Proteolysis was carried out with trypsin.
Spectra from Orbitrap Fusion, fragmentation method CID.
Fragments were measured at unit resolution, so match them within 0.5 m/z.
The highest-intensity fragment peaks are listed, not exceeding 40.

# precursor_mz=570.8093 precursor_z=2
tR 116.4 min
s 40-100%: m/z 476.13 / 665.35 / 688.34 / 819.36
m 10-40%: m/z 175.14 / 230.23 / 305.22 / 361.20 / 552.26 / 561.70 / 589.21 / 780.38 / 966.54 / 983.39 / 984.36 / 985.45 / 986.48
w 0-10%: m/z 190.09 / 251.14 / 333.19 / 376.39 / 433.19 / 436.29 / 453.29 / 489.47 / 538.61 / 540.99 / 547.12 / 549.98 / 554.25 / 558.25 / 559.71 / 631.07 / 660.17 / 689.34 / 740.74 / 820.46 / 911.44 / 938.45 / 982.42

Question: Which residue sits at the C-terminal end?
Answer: Arginine (R)

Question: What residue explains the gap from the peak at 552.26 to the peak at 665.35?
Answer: The gap equals 113.09 and corresponds to leucine or isoleucine (L/I), which has a residue mass of 113.08.

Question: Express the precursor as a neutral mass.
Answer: The calculation (m/z − 1.00728) × 2 returns 1139.604 Da.

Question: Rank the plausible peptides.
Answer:
- (+229.16)-MDLVMFR | 0.99

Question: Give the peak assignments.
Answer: 175.14 -> y1 | 453.29 -> y3 | 552.26 -> y4 | 665.35 -> y5 | 780.38 -> y6 | 361.20 -> b1 | 476.13 -> b2 | 589.21 -> b3 | 688.34 -> b4 | 819.36 -> b5 | 966.54 -> b6 | 305.22 -> y2-NH3 | 938.45 -> a6 | 561.70 -> p-H2O 2+ | 689.34 -> b4 iso1 | 820.46 -> b5 iso1